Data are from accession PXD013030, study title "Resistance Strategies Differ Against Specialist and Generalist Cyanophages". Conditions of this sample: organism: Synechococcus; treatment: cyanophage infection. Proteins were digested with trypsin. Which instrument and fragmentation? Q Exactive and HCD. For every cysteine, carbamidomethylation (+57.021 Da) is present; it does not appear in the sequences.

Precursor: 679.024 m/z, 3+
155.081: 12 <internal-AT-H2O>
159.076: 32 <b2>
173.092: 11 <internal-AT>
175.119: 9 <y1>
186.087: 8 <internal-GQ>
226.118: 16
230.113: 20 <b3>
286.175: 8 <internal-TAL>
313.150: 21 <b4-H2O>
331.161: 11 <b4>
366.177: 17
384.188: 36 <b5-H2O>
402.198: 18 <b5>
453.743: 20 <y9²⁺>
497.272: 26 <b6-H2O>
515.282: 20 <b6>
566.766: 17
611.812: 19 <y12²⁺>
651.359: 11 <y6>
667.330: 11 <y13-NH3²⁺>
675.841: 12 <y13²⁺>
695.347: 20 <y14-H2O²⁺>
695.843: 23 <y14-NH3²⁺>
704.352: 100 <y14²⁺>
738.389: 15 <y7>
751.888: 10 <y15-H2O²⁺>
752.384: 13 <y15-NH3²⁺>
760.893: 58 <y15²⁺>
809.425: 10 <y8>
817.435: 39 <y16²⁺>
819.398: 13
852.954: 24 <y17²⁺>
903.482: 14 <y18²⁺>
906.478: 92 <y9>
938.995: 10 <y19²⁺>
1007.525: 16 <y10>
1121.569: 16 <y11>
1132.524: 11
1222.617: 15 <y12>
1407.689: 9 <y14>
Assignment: SAATALIGQTNTPASGGAKYR (almost certain)
Theoretical neutral mass: 2034.0494 Da; Backbone bonds with an ion: 15 of 20; Precursor neutral mass: 2034.050 Da; Order taken from the database: S1-A2, G16-Y20